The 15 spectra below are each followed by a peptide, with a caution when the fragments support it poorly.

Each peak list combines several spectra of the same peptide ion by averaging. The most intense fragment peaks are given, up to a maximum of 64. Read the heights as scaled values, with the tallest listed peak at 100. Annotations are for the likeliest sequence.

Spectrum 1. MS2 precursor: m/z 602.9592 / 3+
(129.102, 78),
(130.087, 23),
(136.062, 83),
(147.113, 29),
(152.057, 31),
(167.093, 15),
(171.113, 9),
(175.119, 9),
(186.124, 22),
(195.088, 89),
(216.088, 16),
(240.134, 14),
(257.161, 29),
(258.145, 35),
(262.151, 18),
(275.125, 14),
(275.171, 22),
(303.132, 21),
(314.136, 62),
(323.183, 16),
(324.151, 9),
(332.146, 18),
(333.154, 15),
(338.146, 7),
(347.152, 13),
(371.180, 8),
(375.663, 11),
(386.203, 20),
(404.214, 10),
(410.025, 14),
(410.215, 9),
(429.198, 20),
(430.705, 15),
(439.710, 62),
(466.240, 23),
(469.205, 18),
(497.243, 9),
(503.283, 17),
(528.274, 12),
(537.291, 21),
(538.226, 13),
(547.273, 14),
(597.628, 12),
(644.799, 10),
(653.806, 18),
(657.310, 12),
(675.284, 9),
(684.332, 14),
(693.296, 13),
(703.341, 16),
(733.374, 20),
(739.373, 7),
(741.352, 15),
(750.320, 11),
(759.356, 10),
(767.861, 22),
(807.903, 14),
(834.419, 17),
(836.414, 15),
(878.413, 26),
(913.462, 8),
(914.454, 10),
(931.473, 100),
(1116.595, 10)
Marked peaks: 147.113: y1; 275.171: y2; 404.214: y3; 503.283: y4; 733.374: y6; 195.088: b2; 332.146: b3; 469.205: b4; 693.296: b6; 347.152: b6++; 750.320: b7; 375.663: b7++; 129.102: y1-H2O; 130.087: y1-NH3; 257.161: y2-H2O; 258.145: y2-NH3; 386.203: y3-H2O; 314.136: b3-H2O; 538.226: b5-H2O; 675.284: b6-H2O; 338.146: b6-H2O++; 167.093: a2
Likeliest peptide: HGHHSHGNPLTEVEQK, 99%
Monoisotopic mass: 1805.8557 Da
Share of listed intensity explained: 41%

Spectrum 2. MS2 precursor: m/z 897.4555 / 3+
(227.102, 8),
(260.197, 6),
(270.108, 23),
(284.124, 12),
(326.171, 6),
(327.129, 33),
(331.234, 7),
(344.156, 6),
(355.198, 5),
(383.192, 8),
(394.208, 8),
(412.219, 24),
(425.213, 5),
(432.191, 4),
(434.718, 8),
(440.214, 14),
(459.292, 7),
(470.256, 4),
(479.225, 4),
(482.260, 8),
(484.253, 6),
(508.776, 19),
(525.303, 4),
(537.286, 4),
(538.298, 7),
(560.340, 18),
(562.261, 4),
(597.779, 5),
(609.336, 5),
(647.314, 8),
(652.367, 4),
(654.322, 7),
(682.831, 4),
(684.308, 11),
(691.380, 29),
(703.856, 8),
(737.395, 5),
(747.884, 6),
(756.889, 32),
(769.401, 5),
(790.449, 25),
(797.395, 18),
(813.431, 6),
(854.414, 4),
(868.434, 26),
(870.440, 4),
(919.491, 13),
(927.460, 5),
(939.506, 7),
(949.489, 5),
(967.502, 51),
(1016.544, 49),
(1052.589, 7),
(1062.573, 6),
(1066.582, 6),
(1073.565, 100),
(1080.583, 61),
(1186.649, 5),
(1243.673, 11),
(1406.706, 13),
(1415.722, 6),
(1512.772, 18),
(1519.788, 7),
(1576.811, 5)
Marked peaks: 482.260: y4; 652.367: y6; 868.434: y8; 434.718: y8++; 967.502: y9; 484.253: y9++; 1066.582: y10; 425.213: b5; 538.298: b6; 609.336: b7; 737.395: b8; 949.489: y9-H2O; 919.491: b10-H2O
Likeliest peptide: GPQAALAQISGLDAN(+0.98)SEVVSEAVTAYK, 90%
Monoisotopic mass: 2689.3447 Da
Share of listed intensity explained: 18%
Protein: Mannitol-1-phosphate 5-dehydrogenase (mtlD, P09424)

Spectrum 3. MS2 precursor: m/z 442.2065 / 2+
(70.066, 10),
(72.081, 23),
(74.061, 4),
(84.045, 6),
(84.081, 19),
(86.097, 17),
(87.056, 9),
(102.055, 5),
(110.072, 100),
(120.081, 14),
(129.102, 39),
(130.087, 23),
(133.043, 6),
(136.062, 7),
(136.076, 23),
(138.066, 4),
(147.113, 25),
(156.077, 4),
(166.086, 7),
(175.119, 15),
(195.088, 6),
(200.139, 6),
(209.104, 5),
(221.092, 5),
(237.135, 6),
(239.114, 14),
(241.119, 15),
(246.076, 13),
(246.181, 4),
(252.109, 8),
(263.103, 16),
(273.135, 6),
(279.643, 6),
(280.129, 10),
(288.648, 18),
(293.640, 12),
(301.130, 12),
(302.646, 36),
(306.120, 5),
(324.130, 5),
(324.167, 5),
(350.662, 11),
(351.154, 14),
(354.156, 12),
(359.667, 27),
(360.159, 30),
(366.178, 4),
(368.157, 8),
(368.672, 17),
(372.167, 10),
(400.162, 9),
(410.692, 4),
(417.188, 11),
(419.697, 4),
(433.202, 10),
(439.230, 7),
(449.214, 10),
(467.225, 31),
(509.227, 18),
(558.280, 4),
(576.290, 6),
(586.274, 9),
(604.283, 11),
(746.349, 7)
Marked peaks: 166.086: y1; 280.129: y2; 417.188: y3; 746.349: y6; 239.114: b2; 368.157: b3; 467.225: b4; 604.283: b5; 302.646: b5++; 359.667: b6++; 263.103: y2-NH3; 400.162: y3-NH3; 449.214: b4-H2O; 586.274: b5-H2O; 293.640: b5-H2O++; 350.662: b6-H2O++; 351.154: b6-NH3++; 439.230: a4; 576.290: a5; 433.202: prec-H2O++; 237.135: internal VH; 252.109: internal HN; 366.178: internal EVH; 72.081: imm(V); 74.061: imm(T); 84.045: imm(E-H2O); 87.056: imm(N); 102.055: imm(E); 110.072: imm(H); 120.081: imm(F)
Likeliest peptide: HTEVHNF, 99%
Monoisotopic mass: 882.3984 Da
Share of listed intensity explained: 53%
Protein: RNase adapter protein RapZ (rapZ, P0A894)

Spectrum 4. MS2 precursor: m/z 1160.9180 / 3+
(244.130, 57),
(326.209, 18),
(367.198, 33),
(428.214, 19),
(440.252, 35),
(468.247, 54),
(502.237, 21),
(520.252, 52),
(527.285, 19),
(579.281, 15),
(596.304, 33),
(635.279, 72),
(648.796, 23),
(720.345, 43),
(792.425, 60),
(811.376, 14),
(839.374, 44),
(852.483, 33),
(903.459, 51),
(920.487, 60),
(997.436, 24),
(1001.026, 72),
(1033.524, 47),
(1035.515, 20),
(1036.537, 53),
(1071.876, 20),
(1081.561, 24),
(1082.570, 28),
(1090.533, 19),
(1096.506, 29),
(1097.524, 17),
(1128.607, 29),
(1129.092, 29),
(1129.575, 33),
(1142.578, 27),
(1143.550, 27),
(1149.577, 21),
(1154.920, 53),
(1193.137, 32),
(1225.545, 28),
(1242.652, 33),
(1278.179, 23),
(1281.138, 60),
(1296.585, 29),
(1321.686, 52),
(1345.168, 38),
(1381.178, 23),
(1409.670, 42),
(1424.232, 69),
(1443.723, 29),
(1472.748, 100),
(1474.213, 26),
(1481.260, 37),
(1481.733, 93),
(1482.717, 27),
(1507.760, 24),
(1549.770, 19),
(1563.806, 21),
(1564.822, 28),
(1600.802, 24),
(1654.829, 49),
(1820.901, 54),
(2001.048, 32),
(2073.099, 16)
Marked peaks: 367.198: y3; 468.247: y4; 596.304: y5; 792.425: y7; 920.487: y8; 1035.515: y9; 2001.048: y18; 1001.026: y18++; 1036.537: y19++; 1128.607: y21++; 1193.137: y22++; 1242.652: y23++; 1278.179: y24++; 1321.686: y25++; 1481.260: y28++; 1549.770: y29++; 1071.876: y30+++; 520.252: b5; 635.279: b6; 839.374: b8; 997.436: b10; 1096.506: b11; 1225.545: b12; 1296.585: b13; 648.796: b13++; 1409.670: b14; 1281.138: b25++; 1345.168: b26++; 579.281: y5-NH3; 903.459: y8-NH3; 1472.748: y28-NH3++; 1654.829: y31-H2O++; 502.237: b5-H2O; 811.376: a8; 1154.920: prec-H2O+++; 1097.524: b11 isotope; 1129.092: y21++ isotope; 1129.575: y21++ 2nd isotope
Likeliest peptide: GPLDHDGFSAVEAIAPGVIERQSVDQPVQTGYK, 99%
Monoisotopic mass: 3479.7321 Da
Share of listed intensity explained: 64%
Protein: ATP synthase subunit alpha (atpA, P0ABB0)

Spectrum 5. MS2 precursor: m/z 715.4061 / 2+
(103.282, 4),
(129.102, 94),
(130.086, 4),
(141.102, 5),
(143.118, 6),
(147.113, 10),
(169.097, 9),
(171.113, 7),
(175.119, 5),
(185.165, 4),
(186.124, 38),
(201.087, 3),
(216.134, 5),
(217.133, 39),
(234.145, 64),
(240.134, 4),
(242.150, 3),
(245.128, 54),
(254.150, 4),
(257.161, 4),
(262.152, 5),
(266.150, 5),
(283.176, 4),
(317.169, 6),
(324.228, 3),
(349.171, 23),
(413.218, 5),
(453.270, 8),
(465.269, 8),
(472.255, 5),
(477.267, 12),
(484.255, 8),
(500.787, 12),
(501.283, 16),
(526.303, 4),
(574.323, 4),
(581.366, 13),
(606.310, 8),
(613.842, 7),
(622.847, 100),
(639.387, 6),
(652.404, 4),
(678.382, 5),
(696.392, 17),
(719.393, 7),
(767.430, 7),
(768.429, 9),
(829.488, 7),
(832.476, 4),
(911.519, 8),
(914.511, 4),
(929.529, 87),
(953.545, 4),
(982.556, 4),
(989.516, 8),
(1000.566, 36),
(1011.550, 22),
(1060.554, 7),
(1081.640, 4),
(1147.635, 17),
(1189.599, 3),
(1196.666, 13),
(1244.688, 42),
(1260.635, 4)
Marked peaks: 147.113: y1; 234.145: y2; 349.171: y3; 477.267: y4; 606.310: y5; 719.393: y6; 832.476: y7; 929.529: y8; 465.269: y8++; 1000.566: y9; 500.787: y9++; 1147.635: y10; 574.323: y10++; 1244.688: y11; 622.847: y11++; 186.124: b2; 283.176: b3; 501.283: b5; 953.545: b9; 1081.640: b10; 1196.666: b11; 129.102: y1-H2O; 130.086: y1-NH3; 216.134: y2-H2O; 911.519: y8-H2O; 982.556: y9-H2O; 613.842: y11-H2O++; 678.382: y12-NH3++; 169.097: b2-NH3; 266.150: b3-NH3; 413.218: b4-NH3; 484.255: b5-NH3; 217.133: internal PF-CO; 245.128: internal PF; 324.228: internal PLL; 453.270: internal PLLE; 526.303: internal PFAPL; 581.366: internal PLLEK; 639.387: internal PFAPLL; 696.392: internal PLLEKN(+0.98)
Likeliest peptide: GKPFAPLLEKN(+0.98)SK, 99%
Monoisotopic mass: 1428.7977 Da
Share of listed intensity explained: 85%
Protein: Large ribosomal subunit protein uL2 (rplB, P60422)

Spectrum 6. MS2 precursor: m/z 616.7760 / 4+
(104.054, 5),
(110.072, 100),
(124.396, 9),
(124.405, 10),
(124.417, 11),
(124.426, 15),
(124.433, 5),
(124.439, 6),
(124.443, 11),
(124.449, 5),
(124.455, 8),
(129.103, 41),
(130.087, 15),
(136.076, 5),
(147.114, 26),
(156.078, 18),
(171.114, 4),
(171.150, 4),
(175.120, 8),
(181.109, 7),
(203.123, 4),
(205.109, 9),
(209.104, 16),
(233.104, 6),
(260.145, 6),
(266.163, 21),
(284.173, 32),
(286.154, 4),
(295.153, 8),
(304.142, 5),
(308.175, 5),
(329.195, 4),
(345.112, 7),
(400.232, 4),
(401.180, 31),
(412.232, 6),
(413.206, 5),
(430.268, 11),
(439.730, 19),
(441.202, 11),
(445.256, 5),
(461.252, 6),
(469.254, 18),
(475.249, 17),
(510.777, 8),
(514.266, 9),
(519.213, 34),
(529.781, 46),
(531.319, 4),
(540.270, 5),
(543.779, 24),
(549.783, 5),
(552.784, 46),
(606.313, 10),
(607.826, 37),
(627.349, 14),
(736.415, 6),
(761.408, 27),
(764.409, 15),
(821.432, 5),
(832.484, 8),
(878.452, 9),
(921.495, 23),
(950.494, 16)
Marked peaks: 147.114: y1; 284.173: y2; 412.232: y4; 469.254: y5; 606.313: y6; 832.484: y8; 129.103: y1-H2O; 130.087: y1-NH3; 266.163: y2-H2O; 607.826: y11-H2O++; 308.175: internal LHG; 401.180: internal RED; 514.266: internal REDL; 110.072: imm(H); 136.076: imm(Y)
Likeliest peptide: GT(+79.97)NTT(+79.97)LY(+79.97)LKREDLLHGGAHK, 30% or GTNT(+79.97)T(+79.97)LY(+79.97)LKREDLLHGGAHK, 25% or GT(+79.97)NT(+79.97)TLY(+79.97)LKREDLLHGGAHK, 20% or GT(+79.97)NT(+79.97)T(+79.97)LYLKREDLLHGGAHK, 10%
The site of the modification is ambiguous.
Protein: Tryptophan synthase beta chain (trpB, P0A879)

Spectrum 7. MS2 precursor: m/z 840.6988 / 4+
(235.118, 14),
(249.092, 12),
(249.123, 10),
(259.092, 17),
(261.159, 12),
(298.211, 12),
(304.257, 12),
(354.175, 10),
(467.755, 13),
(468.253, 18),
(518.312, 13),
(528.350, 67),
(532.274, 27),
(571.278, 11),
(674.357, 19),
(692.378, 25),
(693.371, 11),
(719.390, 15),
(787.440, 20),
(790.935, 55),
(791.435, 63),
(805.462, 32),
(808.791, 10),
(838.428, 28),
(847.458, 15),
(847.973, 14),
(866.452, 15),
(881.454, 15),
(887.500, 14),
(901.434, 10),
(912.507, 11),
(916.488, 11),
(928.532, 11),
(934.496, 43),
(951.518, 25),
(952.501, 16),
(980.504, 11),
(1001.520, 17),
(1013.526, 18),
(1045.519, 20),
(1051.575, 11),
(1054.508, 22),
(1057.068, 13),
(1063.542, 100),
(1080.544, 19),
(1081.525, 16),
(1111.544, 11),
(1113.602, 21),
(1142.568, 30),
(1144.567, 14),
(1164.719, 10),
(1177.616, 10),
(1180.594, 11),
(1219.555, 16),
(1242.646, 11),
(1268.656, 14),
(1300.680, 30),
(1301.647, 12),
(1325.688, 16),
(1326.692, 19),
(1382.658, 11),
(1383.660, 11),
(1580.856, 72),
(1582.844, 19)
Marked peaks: 528.350: y5; 1113.602: y10; 1242.646: y11; 1580.856: y15; 790.935: y15++; 847.458: y16++; 1057.068: y20++; 235.118: b2; 518.312: b5; 692.378: b7; 805.462: b8; 934.496: b9; 467.755: b9++; 1063.542: b10; 532.274: b10++; 1180.594: b23++; 912.507: y17-NH3++; 1325.688: y25-H2O++; 674.357: b7-H2O; 787.440: b8-H2O; 916.488: b9-H2O; 1045.519: b10-H2O; 881.454: b17-H2O++; 249.123: internal TF; 259.092: internal EE; 261.159: internal FL; 693.371: b7 isotope; 791.435: y15++ isotope; 847.973: y16++ isotope
Likeliest peptide: HPLAVSSLEELANGTFLPAIGEIDELDPKGVK, 90%
Monoisotopic mass: 3358.7660 Da
Share of listed intensity explained: 59%
Protein: 2-oxoglutarate dehydrogenase E1 component (sucA, P0AFG3)

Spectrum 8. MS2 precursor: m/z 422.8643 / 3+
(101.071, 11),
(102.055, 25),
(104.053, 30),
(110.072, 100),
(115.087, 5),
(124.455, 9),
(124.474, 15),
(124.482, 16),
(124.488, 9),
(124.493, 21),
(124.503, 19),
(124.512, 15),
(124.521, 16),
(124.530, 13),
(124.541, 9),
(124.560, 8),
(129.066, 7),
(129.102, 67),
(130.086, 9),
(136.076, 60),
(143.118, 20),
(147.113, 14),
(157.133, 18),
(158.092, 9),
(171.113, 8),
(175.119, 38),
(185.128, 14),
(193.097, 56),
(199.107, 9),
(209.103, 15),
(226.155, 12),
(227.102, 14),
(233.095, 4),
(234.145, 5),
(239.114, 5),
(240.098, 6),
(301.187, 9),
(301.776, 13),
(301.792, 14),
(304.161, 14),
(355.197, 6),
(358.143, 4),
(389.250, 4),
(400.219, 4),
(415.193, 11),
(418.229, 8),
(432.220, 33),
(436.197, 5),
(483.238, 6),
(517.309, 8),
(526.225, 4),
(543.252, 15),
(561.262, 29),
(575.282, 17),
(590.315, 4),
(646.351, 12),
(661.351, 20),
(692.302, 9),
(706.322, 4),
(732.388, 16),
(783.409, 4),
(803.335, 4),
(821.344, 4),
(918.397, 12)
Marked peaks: 175.119: y1; 304.161: y2; 432.220: y3; 561.262: y4; 692.302: y5; 821.344: y6; 918.397: y7; 575.282: b5; 706.322: b6; 158.092: y1-NH3; 415.193: y3-NH3; 543.252: y4-H2O; 803.335: y6-H2O; 193.097: a2; 355.197: internal KPE; 358.143: internal PEM; 101.071: imm(Q); 102.055: imm(E); 104.053: imm(M); 136.076: imm(Y)
Likeliest peptide: GYKPEMEQER, 99%
Monoisotopic mass: 1265.5710 Da
Share of listed intensity explained: 39%
Protein: HTH-type transcriptional regulator GntR (gntR, P0ACP5)

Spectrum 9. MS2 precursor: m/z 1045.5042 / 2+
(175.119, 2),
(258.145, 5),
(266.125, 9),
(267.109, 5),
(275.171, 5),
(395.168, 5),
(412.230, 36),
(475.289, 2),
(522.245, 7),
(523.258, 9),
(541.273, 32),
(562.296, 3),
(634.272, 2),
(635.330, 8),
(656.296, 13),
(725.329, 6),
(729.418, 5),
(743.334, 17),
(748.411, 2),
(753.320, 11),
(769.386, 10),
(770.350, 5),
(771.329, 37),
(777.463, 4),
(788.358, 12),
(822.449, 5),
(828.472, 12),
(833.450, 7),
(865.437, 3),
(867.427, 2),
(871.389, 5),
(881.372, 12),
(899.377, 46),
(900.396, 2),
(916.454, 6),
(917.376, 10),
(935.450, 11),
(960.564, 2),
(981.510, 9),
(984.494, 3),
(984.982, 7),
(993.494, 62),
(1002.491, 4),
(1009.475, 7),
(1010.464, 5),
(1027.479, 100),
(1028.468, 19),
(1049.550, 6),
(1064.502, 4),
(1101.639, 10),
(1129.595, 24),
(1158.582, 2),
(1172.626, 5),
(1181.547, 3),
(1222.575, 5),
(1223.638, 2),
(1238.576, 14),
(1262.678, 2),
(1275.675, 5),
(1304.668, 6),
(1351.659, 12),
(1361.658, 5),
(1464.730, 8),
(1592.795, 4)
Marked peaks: 275.171: y2; 412.230: y3; 541.273: y4; 656.296: y5; 769.386: y6; 916.454: y7; 935.450: y15++; 523.258: b9++; 258.145: y2-NH3; 900.396: b8-NH3; 1028.468: b9-NH3; 266.125: internal HQ; 267.109: internal EH; 395.168: internal EHQ
Likeliest peptide: GYQPPKDMKEFLDEHQK, 99%
Monoisotopic mass: 2088.9939 Da
Share of listed intensity explained: 24%

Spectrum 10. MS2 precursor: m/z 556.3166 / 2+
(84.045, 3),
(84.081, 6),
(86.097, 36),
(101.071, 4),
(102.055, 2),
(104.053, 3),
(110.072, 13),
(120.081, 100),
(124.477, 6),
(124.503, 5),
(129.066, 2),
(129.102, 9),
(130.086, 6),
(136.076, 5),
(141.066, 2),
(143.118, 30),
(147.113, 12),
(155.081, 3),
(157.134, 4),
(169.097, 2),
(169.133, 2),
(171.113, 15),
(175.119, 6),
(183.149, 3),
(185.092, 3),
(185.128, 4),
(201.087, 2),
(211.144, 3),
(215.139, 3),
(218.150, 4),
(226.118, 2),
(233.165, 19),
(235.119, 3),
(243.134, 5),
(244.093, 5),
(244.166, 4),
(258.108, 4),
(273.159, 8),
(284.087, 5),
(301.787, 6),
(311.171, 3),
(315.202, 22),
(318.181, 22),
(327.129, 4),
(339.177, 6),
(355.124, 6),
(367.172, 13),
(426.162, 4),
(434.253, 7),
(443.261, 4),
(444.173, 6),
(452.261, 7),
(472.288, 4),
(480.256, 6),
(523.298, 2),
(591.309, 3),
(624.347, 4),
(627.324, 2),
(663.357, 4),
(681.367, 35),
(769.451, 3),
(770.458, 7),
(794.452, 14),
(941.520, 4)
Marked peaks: 147.113: y1; 218.150: y2; 315.202: y3; 452.261: y4; 523.298: y5; 624.347: y6; 681.367: y7; 794.452: y8; 941.520: y9; 171.113: b2; 318.181: b3; 129.102: y1-H2O; 130.086: y1-NH3; 434.253: y4-H2O; 663.357: y7-H2O; 143.118: a2; 169.097: internal PA; 235.119: internal HP; 367.172: internal GTAH; 84.081: imm(K-NH3); 86.097: imm(L/I); 110.072: imm(H); 120.081: imm(F)
Likeliest peptide: GLFLGTAHPAK, 99%
Monoisotopic mass: 1110.6186 Da
Share of listed intensity explained: 67%
Protein: Threonine synthase (thrC, P00934)

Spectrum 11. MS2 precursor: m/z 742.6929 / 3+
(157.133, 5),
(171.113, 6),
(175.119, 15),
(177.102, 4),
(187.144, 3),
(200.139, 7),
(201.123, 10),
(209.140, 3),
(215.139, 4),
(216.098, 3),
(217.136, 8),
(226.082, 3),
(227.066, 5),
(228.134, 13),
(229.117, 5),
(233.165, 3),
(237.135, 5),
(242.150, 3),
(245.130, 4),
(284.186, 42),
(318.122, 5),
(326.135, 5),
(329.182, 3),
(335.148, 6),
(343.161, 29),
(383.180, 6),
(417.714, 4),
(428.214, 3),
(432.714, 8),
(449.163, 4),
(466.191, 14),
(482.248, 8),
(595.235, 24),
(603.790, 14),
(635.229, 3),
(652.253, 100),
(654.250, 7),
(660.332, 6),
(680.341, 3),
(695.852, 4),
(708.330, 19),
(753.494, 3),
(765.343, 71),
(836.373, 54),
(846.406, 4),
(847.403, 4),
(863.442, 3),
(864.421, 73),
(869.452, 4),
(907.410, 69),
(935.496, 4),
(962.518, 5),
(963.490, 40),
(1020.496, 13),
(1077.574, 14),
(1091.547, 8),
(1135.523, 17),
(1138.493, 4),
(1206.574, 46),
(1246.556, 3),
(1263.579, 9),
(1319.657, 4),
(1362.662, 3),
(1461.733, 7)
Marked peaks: 175.119: y1; 335.148: y2; 652.253: y5; 836.373: y7; 907.410: y8; 1020.496: y9; 1135.523: y10; 1263.579: y11; 237.135: b2; 708.330: b6; 383.180: b7++; 864.421: b8; 432.714: b8++; 963.490: b9; 482.248: b9++; 1091.547: b10; 1206.574: b11; 603.790: b11++; 1319.657: b12; 660.332: b12++; 695.852: b13++; 1461.733: b14; 318.122: y2-NH3; 635.229: y5-NH3; 1246.556: y11-NH3; 846.406: b8-H2O; 209.140: a2; 680.341: a6; 935.496: a9; 171.113: internal IG; 200.139: internal VQ-CO; 201.123: internal DI-CO; 228.134: internal VQ; 229.117: internal DI; 242.150: internal AIG; 343.161: internal VQD; 428.214: internal QDIA; 847.403: b8-H2O isotope
Likeliest peptide: HVN(+0.98)NEIGVVQDIAAIGEMC(+57.02)R, 50% or HVNN(+0.98)EIGVVQDIAAIGEMC(+57.02)R, 45%
The site of the modification is ambiguous.
Protein: Cysteine desulfurase IscS (iscS, P0A6B7)

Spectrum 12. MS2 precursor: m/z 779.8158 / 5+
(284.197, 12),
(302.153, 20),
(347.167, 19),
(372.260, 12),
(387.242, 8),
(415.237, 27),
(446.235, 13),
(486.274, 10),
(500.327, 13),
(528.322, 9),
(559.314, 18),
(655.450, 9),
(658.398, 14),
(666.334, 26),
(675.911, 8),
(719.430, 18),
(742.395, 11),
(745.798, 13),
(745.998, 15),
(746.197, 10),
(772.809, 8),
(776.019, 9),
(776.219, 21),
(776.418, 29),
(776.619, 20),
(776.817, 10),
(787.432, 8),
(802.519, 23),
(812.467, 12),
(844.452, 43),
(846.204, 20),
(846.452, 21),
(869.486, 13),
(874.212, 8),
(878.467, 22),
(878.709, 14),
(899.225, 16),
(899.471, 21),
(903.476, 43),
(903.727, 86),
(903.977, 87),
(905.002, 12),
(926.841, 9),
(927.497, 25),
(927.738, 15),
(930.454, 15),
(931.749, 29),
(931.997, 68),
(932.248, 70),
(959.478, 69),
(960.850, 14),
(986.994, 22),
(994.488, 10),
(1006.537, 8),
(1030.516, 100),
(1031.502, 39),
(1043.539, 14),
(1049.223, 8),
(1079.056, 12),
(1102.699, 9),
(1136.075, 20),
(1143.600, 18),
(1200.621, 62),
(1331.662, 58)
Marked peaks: 372.260: y3; 655.450: y6; 802.519: y7; 1102.699: y10; 675.911: y12++; 719.430: y13++; 812.467: y14++; 960.850: y26+++; 1006.537: y27+++; 1049.223: y28+++; 745.798: y33^5; 284.197: b3; 878.467: b8; 930.454: b17++; 986.994: b18++; 1043.539: b19++; 1079.056: b20++; 776.219: prec-H2O^5; 776.418: prec-NH3^5; 745.998: y33^5 isotope; 746.197: y33^5 2nd isotope; 776.619: prec-NH3^5 isotope; 776.817: prec-NH3^5 2nd isotope
Likeliest peptide: GLITEHVQHTGSQRGEEILAN(+0.98)WSTFATKFALVKPK, 90%
Monoisotopic mass: 3894.0428 Da
Share of listed intensity explained: 22%
Protein: Glutamate synthase [NADPH] large chain (gltB, P09831)

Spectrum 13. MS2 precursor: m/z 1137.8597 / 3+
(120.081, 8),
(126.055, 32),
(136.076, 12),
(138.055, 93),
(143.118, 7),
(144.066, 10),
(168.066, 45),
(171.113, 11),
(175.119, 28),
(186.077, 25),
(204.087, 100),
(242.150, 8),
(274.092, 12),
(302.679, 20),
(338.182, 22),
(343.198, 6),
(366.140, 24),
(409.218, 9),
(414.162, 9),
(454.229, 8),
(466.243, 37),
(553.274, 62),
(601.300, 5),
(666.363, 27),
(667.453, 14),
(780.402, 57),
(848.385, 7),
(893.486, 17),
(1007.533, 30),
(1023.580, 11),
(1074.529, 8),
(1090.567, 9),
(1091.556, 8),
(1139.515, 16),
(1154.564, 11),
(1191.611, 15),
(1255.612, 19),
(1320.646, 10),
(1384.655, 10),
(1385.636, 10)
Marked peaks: 175.119: y1; 338.182: y2; 409.218: y3; 466.243: y4; 553.274: y5; 666.363: y6; 780.402: y7; 893.486: y8; 1007.533: y9; 1154.564: y10; 1255.612: y11; 171.113: b2; 242.150: b3; 343.198: b4; 848.385: b8; 1090.567: y10-CH4SO; 1191.611: y11-CH4SO; 1320.646: y12-CH4SO; 454.229: b5-H2O; 601.300: b6-H2O; 143.118: a2; 120.081: imm(F); 136.076: imm(Y); 1091.556: y10-CH4SO isotope
Likeliest peptide: GLATEFNDTYAGGSVGGTTDLETM(+15.99)NLNLSGAYR, 99%
Monoisotopic mass: 3410.5572 Da
Share of listed intensity explained: 50%
Protein: Long-chain fatty acid transport protein (fadL, P10384)

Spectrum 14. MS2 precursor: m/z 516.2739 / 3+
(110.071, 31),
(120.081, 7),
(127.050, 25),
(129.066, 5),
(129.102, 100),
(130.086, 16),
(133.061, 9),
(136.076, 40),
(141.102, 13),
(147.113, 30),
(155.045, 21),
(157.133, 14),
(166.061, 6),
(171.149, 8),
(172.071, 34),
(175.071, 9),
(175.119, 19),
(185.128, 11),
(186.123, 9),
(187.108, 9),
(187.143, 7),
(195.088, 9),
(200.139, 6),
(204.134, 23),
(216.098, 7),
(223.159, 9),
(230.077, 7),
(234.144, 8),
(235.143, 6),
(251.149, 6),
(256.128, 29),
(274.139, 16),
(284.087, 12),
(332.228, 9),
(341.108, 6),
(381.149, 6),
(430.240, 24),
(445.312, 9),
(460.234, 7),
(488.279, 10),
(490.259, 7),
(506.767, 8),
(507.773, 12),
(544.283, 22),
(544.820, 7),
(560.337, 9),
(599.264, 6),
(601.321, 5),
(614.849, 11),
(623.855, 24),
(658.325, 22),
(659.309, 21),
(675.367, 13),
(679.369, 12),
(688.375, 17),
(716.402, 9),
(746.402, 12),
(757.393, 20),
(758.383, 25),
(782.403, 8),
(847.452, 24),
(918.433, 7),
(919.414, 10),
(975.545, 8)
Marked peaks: 147.113: y1; 204.134: y2; 332.228: y3; 445.312: y4; 223.159: y4++; 560.337: y5; 675.367: y6; 746.402: y7; 847.452: y8; 975.545: y9; 488.279: y9++; 544.820: y10++; 623.855: y12++; 688.375: y13++; 172.071: b2; 129.102: y1-H2O; 130.086: y1-NH3; 186.123: y2-H2O; 187.108: y2-NH3; 614.849: y12-H2O++; 679.369: y13-H2O++; 155.045: b2-NH3; 284.087: b3-NH3; 341.108: b4-NH3
Likeliest peptide: GNEGTIKTADDLKGK, 99%
Monoisotopic mass: 1545.7999 Da
Share of listed intensity explained: 46%
Protein: L-cystine-binding protein TcyJ (tcyJ, P0AEM9)

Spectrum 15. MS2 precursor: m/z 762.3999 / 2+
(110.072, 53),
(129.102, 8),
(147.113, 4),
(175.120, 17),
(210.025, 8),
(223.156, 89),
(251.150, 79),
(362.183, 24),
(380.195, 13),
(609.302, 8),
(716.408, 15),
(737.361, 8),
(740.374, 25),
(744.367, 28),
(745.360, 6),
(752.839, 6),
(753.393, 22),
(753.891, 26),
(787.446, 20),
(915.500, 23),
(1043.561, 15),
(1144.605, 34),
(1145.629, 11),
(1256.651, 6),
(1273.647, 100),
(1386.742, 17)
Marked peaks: 175.120: y1; 716.408: y6; 787.446: y7; 915.500: y8; 1043.561: y9; 1144.605: y10; 1273.647: y11; 1386.742: y12; 251.150: b2; 380.195: b3; 609.302: b5; 737.361: b6; 362.183: b3-H2O; 223.156: a2; 753.393: prec-H2O++; 753.891: prec-NH3++; 110.072: imm(H)
Likeliest peptide: HIETQQATLQAQR, 99%
Monoisotopic mass: 1522.7852 Da
Share of listed intensity explained: 85%

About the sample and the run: Species of origin: Escherichia coli. Fragmentation used: HCD.